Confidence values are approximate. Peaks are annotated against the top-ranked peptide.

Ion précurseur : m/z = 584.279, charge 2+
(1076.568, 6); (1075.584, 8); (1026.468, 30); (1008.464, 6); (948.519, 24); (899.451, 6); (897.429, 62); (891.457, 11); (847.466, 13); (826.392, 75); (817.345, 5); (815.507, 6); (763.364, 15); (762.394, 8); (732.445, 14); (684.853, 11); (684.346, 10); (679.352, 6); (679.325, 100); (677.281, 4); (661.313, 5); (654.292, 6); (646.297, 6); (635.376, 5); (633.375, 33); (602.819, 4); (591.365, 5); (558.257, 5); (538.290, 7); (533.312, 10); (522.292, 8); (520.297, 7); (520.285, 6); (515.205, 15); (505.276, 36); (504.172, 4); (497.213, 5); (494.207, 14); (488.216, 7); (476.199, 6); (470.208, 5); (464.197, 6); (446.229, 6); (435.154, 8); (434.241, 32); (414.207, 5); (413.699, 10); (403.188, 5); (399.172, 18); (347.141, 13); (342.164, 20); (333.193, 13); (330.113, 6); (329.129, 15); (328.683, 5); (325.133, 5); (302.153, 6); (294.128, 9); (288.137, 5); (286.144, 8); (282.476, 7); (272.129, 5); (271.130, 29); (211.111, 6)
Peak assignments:
| m/z | ion |
|---|---|
| 333.19 | y(2) +WK |
| 434.24 | y(3) +T |
| 505.28 | y(4) +A |
| 679.33 | y(5) +C(pam) |
| 826.39 | y(6) +F |
| 413.70 | y(6)++ |
| 897.43 | y(7) +A |
| 1026.47 | y(8) +E |
| 271.13 | b(2) +(ac)-VE |
| 342.16 | b(3) +A |
| 661.31 | y(5)-H2O |
| 1008.46 | y(8)-H2O |
| 817.35 | b(7)-H2O |
| 288.14 | internal TW |
| 329.13 | internal C(pam)AT-H2O |
| 347.14 | internal C(pam)AT |
| 464.20 | internal AFC(pam)A |
| 494.21 | internal FC(pam)AT |
Proposed sequence: (ac)-VEAFC(pam)ATWK
Reliability: 99%
Other contenders: nothing close
Modifications: acetylation on the N-terminus and propionamide on C5
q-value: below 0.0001
Species: Homo sapiens
Another precursor seems to contribute: EVGVYEALKDDSWLK, charge 3, m/z 584.64; its peaks: y(4) 533.31, y(6) 763.36, y(7) 891.46, y(9) 1075.58

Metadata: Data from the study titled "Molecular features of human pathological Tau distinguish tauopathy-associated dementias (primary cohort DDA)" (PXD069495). The origin of the sample is Homo sapiens. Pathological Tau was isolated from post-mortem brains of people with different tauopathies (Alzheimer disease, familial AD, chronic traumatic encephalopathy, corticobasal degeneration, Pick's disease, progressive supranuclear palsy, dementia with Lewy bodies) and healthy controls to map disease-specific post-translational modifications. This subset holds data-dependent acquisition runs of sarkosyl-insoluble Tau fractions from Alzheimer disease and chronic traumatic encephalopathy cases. Sample details: material: cerebral cortex; clinical group: Alzheimer disease; extract: sarkosyl-insoluble fraction. Digested with trypsin. Recorded on timsTOF Pro.